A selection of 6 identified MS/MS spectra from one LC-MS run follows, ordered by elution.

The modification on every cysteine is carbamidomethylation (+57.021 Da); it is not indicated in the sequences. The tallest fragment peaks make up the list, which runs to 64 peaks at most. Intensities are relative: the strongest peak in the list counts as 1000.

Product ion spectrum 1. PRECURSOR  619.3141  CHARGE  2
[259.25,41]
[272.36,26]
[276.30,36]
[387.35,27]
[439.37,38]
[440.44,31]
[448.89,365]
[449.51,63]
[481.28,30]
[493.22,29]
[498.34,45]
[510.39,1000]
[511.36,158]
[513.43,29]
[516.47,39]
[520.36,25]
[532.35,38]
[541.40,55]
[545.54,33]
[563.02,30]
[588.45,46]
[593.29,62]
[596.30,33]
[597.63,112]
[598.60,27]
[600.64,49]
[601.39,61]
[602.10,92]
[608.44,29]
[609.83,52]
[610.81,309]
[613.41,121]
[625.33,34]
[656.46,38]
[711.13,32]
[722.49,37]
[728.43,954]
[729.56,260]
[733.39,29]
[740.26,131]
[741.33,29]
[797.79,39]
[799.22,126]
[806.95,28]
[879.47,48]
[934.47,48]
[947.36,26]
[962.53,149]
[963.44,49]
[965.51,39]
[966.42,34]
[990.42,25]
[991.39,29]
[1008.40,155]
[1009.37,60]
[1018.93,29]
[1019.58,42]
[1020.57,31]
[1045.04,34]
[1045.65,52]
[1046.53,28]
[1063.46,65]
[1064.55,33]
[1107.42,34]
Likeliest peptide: IVERDDAYTR
Match probability: 99%
What each peak is:
[259.25,41] y2-NH3
[272.36,26] ?
[276.30,36] y2
[387.35,27] ?
[439.37,38] y3
[440.44,31] ?
[448.89,365] y7^2
[449.51,63] ?
[481.28,30] b4-NH3
[493.22,29] ?
[498.34,45] b4
[510.39,1000] y4
[511.36,158] y4 iso1
[513.43,29] ?
[516.47,39] ?
[520.36,25] ?
[532.35,38] ?
[541.40,55] ?
[545.54,33] ?
[563.02,30] ?
[588.45,46] ?
[593.29,62] ?
[596.30,33] b5-NH3
[597.63,112] ?
[598.60,27] ?
[600.64,49] ?
[601.39,61] ?
[602.10,92] ?
[608.44,29] ?
[609.83,52] ?
[610.81,309] p-H2O^2
[613.41,121] b5
[625.33,34] y5
[656.46,38] ?
[711.13,32] ?
[722.49,37] ?
[728.43,954] b6
[729.56,260] b6 iso1
[733.39,29] ?
[740.26,131] y6
[741.33,29] y6 iso1
[797.79,39] ?
[799.22,126] b7
[806.95,28] ?
[879.47,48] y7-NH3
[934.47,48] ?
[947.36,26] ?
[962.53,149] b8
[963.44,49] b8 iso1
[965.51,39] ?
[966.42,34] ?
[990.42,25] ?
[991.39,29] ?
[1008.40,155] y8-NH3
[1009.37,60] y8-NH3 iso1
[1018.93,29] ?
[1019.58,42] ?
[1020.57,31] ?
[1045.04,34] ?
[1045.65,52] b9-H2O
[1046.53,28] ?
[1063.46,65] b9
[1064.55,33] b9 iso1
[1107.42,34] ?

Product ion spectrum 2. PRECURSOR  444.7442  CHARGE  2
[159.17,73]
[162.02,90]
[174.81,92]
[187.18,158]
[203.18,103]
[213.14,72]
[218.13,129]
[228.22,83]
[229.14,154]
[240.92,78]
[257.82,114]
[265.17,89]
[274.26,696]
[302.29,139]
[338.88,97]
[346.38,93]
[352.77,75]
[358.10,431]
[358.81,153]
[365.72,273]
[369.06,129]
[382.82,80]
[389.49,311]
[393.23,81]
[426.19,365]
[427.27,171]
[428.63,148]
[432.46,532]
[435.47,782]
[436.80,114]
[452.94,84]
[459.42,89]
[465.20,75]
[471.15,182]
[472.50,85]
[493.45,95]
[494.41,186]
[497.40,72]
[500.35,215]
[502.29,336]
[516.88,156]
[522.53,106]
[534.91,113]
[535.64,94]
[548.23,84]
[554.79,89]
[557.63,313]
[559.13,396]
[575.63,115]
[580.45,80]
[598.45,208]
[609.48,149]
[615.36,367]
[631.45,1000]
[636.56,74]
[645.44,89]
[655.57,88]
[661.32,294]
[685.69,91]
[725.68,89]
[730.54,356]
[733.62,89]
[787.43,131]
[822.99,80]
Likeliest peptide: TGVEIDVR
Match probability: 99%
What each peak is:
[159.17,73] b2
[162.02,90] ?
[174.81,92] ?
[187.18,158] ?
[203.18,103] ?
[213.14,72] ?
[218.13,129] ?
[228.22,83] ?
[229.14,154] ?
[240.92,78] ?
[257.82,114] ?
[265.17,89] ?
[274.26,696] y2
[302.29,139] ?
[338.88,97] ?
[346.38,93] ?
[352.77,75] ?
[358.10,431] ?
[358.81,153] ?
[365.72,273] ?
[369.06,129] ?
[382.82,80] ?
[389.49,311] ?
[393.23,81] ?
[426.19,365] ?
[427.27,171] ?
[428.63,148] ?
[432.46,532] ?
[435.47,782] p-H2O^2
[436.80,114] ?
[452.94,84] ?
[459.42,89] ?
[465.20,75] ?
[471.15,182] ?
[472.50,85] ?
[493.45,95] ?
[494.41,186] ?
[497.40,72] ?
[500.35,215] b5
[502.29,336] y4
[516.88,156] ?
[522.53,106] ?
[534.91,113] ?
[535.64,94] ?
[548.23,84] ?
[554.79,89] ?
[557.63,313] ?
[559.13,396] ?
[575.63,115] ?
[580.45,80] ?
[598.45,208] ?
[609.48,149] ?
[615.36,367] b6
[631.45,1000] y5
[636.56,74] ?
[645.44,89] ?
[655.57,88] ?
[661.32,294] ?
[685.69,91] ?
[725.68,89] ?
[730.54,356] y6
[733.62,89] ?
[787.43,131] y7
[822.99,80] ?

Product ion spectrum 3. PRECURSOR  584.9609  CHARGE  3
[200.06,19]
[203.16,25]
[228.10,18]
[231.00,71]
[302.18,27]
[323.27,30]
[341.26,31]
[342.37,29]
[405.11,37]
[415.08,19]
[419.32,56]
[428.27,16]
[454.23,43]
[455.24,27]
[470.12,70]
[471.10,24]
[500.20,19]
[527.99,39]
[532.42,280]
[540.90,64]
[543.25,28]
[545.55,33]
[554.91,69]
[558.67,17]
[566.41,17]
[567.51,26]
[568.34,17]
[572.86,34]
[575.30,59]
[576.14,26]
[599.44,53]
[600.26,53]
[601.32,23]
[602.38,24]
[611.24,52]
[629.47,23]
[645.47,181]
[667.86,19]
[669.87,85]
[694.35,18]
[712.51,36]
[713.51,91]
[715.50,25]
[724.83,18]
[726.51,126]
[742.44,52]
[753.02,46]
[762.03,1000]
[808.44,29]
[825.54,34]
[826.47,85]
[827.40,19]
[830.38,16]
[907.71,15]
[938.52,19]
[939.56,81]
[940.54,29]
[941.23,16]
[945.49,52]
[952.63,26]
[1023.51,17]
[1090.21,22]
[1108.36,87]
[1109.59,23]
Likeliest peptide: TEALKDGDDYIINGTK
Match probability: 99%
What each peak is:
[200.06,19] ?
[203.16,25] a2
[228.10,18] ?
[231.00,71] ?
[302.18,27] b3
[323.27,30] y6^2
[341.26,31] ?
[342.37,29] ?
[405.11,37] ?
[415.08,19] ?
[419.32,56] y4
[428.27,16] ?
[454.23,43] ?
[455.24,27] ?
[470.12,70] ?
[471.10,24] ?
[500.20,19] ?
[527.99,39] ?
[532.42,280] y5
[540.90,64] ?
[543.25,28] b5
[545.55,33] ?
[554.91,69] b10^2
[558.67,17] ?
[566.41,17] ?
[567.51,26] ?
[568.34,17] ?
[572.86,34] ?
[575.30,59] ?
[576.14,26] ?
[599.44,53] ?
[600.26,53] ?
[601.32,23] ?
[602.38,24] b11-H2O^2
[611.24,52] ?
[629.47,23] ?
[645.47,181] y6
[667.86,19] ?
[669.87,85] y12^2
[694.35,18] ?
[712.51,36] ?
[713.51,91] ?
[715.50,25] b7
[724.83,18] ?
[726.51,126] y13^2
[742.44,52] ?
[753.02,46] ?
[762.03,1000] y14^2
[808.44,29] y7
[825.54,34] ?
[826.47,85] y15^2
[827.40,19] ?
[830.38,16] ?
[907.71,15] ?
[938.52,19] ?
[939.56,81] ?
[940.54,29] ?
[941.23,16] ?
[945.49,52] b9
[952.63,26] ?
[1023.51,17] ?
[1090.21,22] ?
[1108.36,87] b10
[1109.59,23] ?

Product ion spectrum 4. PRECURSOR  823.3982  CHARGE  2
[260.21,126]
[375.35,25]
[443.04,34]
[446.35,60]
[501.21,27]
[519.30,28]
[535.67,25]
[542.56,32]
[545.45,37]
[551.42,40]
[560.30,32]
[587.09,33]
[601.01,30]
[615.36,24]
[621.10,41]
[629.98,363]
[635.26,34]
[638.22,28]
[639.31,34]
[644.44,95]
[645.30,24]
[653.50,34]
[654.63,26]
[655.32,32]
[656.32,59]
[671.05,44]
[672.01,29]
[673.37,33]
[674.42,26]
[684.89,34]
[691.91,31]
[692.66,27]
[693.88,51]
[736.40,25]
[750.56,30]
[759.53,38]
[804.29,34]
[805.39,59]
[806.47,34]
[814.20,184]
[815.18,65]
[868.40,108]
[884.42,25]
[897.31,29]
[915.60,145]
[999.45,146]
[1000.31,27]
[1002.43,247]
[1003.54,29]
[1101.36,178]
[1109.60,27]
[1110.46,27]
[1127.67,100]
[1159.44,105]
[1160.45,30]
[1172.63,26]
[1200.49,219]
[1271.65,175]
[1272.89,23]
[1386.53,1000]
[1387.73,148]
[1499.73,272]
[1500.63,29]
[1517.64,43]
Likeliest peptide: GSQDMPDRDVVADLK
Match probability: 99%
What each peak is:
[260.21,126] y2
[375.35,25] y3
[443.04,34] ?
[446.35,60] y4
[501.21,27] b5-H2O
[519.30,28] b5
[535.67,25] ?
[542.56,32] ?
[545.45,37] y5
[551.42,40] ?
[560.30,32] ?
[587.09,33] ?
[601.01,30] ?
[615.36,24] ?
[621.10,41] ?
[629.98,363] y11^2
[635.26,34] ?
[638.22,28] ?
[639.31,34] ?
[644.44,95] y6
[645.30,24] y6 iso1
[653.50,34] ?
[654.63,26] ?
[655.32,32] ?
[656.32,59] ?
[671.05,44] ?
[672.01,29] ?
[673.37,33] ?
[674.42,26] ?
[684.89,34] ?
[691.91,31] ?
[692.66,27] ?
[693.88,51] ?
[736.40,25] ?
[750.56,30] ?
[759.53,38] y7
[804.29,34] ?
[805.39,59] ?
[806.47,34] ?
[814.20,184] p-H2O^2
[815.18,65] ?
[868.40,108] ?
[884.42,25] ?
[897.31,29] ?
[915.60,145] y8
[999.45,146] ?
[1000.31,27] ?
[1002.43,247] b9
[1003.54,29] b9 iso1
[1101.36,178] b10
[1109.60,27] y10-H2O
[1110.46,27] ?
[1127.67,100] y10
[1159.44,105] ?
[1160.45,30] ?
[1172.63,26] a11
[1200.49,219] b11
[1271.65,175] b12
[1272.89,23] ?
[1386.53,1000] b13
[1387.73,148] ?
[1499.73,272] b14
[1500.63,29] b14 iso1
[1517.64,43] ?

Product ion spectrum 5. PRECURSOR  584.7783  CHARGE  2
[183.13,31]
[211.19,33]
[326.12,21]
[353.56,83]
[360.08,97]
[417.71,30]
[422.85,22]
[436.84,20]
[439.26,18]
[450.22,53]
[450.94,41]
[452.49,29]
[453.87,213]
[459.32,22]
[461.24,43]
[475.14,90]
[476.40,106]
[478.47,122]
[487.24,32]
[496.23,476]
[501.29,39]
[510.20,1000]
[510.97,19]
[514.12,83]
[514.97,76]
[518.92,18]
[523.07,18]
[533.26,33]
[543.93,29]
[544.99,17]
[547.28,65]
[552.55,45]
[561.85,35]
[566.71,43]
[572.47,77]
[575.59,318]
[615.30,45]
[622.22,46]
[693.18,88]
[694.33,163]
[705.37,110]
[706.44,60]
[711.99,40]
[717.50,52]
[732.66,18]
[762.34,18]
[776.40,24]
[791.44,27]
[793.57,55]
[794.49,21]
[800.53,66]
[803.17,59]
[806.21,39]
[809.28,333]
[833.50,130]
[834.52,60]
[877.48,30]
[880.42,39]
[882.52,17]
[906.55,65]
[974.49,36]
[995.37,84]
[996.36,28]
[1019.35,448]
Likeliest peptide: GHPALAM[Oxidation]DPIM
Match probability: 99%
What each peak is:
[183.13,31] ?
[211.19,33] ?
[326.12,21] ?
[353.56,83] ?
[360.08,97] y3
[417.71,30] ?
[422.85,22] ?
[436.84,20] ?
[439.26,18] ?
[450.22,53] ?
[450.94,41] ?
[452.49,29] ?
[453.87,213] b9^2
[459.32,22] ?
[461.24,43] ?
[475.14,90] y4
[476.40,106] ?
[478.47,122] ?
[487.24,32] ?
[496.23,476] ?
[501.29,39] ?
[510.20,1000] b10^2
[510.97,19] ?
[514.12,83] ?
[514.97,76] ?
[518.92,18] ?
[523.07,18] ?
[533.26,33] ?
[543.93,29] ?
[544.99,17] ?
[547.28,65] b6
[552.55,45] ?
[561.85,35] ?
[566.71,43] ?
[572.47,77] ?
[575.59,318] p-H2O^2
[615.30,45] ?
[622.22,46] y5
[693.18,88] y6
[694.33,163] b7
[705.37,110] ?
[706.44,60] ?
[711.99,40] ?
[717.50,52] ?
[732.66,18] ?
[762.34,18] ?
[776.40,24] ?
[791.44,27] ?
[793.57,55] ?
[794.49,21] ?
[800.53,66] ?
[803.17,59] ?
[806.21,39] ?
[809.28,333] b8
[833.50,130] ?
[834.52,60] ?
[877.48,30] y8
[880.42,39] ?
[882.52,17] ?
[906.55,65] ?
[974.49,36] y9
[995.37,84] ?
[996.36,28] ?
[1019.35,448] b10

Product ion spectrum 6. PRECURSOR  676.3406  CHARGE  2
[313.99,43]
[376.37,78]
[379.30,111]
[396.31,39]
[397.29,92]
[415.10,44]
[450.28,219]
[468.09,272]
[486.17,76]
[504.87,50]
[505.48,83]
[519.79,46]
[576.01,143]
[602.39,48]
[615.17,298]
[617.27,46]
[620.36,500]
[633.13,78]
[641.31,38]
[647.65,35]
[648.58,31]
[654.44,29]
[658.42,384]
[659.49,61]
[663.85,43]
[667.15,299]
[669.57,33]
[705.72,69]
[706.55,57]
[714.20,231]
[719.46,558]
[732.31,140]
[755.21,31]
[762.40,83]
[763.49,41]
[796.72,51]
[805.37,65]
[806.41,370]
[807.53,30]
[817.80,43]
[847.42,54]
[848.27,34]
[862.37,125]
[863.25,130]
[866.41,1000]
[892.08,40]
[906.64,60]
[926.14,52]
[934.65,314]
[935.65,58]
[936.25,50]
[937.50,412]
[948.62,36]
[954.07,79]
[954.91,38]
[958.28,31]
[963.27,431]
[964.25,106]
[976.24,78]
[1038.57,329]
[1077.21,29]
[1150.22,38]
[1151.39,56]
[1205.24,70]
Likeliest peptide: EALTAFVDETQK
Match probability: 99%
What each peak is:
[313.99,43] ?
[376.37,78] y3
[379.30,111] ?
[396.31,39] ?
[397.29,92] b4-H2O
[415.10,44] ?
[450.28,219] ?
[468.09,272] b5-H2O
[486.17,76] b5
[504.87,50] ?
[505.48,83] y4
[519.79,46] ?
[576.01,143] ?
[602.39,48] y5-H2O
[615.17,298] b6-H2O
[617.27,46] ?
[620.36,500] y5
[633.13,78] ?
[641.31,38] ?
[647.65,35] ?
[648.58,31] ?
[654.44,29] ?
[658.42,384] ?
[659.49,61] ?
[663.85,43] ?
[667.15,299] p-H2O^2
[669.57,33] ?
[705.72,69] ?
[706.55,57] ?
[714.20,231] ?
[719.46,558] y6
[732.31,140] b7
[755.21,31] ?
[762.40,83] ?
[763.49,41] ?
[796.72,51] ?
[805.37,65] ?
[806.41,370] ?
[807.53,30] ?
[817.80,43] ?
[847.42,54] b8
[848.27,34] b8 iso1
[862.37,125] ?
[863.25,130] ?
[866.41,1000] y7
[892.08,40] ?
[906.64,60] ?
[926.14,52] ?
[934.65,314] ?
[935.65,58] ?
[936.25,50] ?
[937.50,412] y8
[948.62,36] ?
[954.07,79] ?
[954.91,38] ?
[958.28,31] ?
[963.27,431] ?
[964.25,106] ?
[976.24,78] ?
[1038.57,329] y9
[1077.21,29] ?
[1150.22,38] ?
[1151.39,56] ?
[1205.24,70] ?

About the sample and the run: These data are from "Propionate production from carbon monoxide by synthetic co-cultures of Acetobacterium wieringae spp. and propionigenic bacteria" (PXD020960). Species listed for the study: Acetobacterium wieringae and Anaerotignum neopropionicum DSM 3847. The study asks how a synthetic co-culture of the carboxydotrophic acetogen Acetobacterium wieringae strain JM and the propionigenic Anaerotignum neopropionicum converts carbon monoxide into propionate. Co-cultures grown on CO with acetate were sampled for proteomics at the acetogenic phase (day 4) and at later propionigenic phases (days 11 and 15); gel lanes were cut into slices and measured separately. Cell pellets lysed in SDS buffer with sonication; 60 µg protein run shortly on SDS-PAGE, lane cut into four slices, reduced, alkylated, in-gel trypsin digested, C18 cleanup; nanoLC C18 reversed phase, LTQ-Orbitrap XL positive mode, data-dependent CID MS/MS, label-free quantitation. The sample: strain: Acetobacterium wieringae strain JM + Anaerotignum neopropionicum DSM 3847; material: cell pellet; treatment: carbon monoxide with 20 mM acetate; medium: basal medium with 1 mM formate, 0.1 g/L yeast extract, 20 mM acetate, CO/N2/CO2 (50:30:20) headspace; time: day 4; extract: SDS lysate, in-gel trypsin digest; fraction: gel slice 1. Proteins were subjected to digestion with trypsin. These are CID spectra. Fragment tolerance: 0.5 m/z.